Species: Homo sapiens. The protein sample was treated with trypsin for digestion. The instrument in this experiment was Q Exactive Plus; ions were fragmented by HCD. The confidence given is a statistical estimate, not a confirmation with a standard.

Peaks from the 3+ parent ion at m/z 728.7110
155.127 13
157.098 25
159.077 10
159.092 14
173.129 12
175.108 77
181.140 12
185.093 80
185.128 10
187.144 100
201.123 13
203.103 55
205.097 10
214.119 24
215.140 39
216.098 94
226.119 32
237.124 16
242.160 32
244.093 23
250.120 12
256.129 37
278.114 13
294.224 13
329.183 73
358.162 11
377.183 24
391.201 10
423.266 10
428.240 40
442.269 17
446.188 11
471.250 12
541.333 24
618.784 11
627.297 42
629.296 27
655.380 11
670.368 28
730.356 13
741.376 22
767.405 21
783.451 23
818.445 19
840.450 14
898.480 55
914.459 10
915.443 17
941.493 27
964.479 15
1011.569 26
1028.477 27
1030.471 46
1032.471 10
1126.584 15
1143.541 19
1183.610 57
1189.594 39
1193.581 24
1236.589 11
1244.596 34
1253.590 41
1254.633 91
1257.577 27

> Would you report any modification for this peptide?
Yes. Modification(s): oxidation on M12 and a heavy SILAC label on R18.

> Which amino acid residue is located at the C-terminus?
The residue is arginine (R).

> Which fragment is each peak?
181.14 = y1 +R[Label:13C(6)], 294.22 = y2 +L, 423.27 = y3 +E, 767.41 = y6 +TQD, 1028.48 = y8 +NM[Oxidation], 1253.59 = y10 +PQ, 627.30 = y10++, 216.10 = b2 +TN, 329.18 = b3 +L, 442.27 = b4 +I, 541.33 = b5 +V, 655.38 = b6 +N, 818.45 = b7 +Y, 964.48 = y8-CH4SO, 1189.59 = y10-CH4SO, 618.78 = y10-NH3++, 358.16 = int(DEL), 377.18 = int(VNY), 391.20 = int(NYL)

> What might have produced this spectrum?
#1 TNLIVNYLPQNM[Oxidation]TQDELR[Label:13C(6)] - high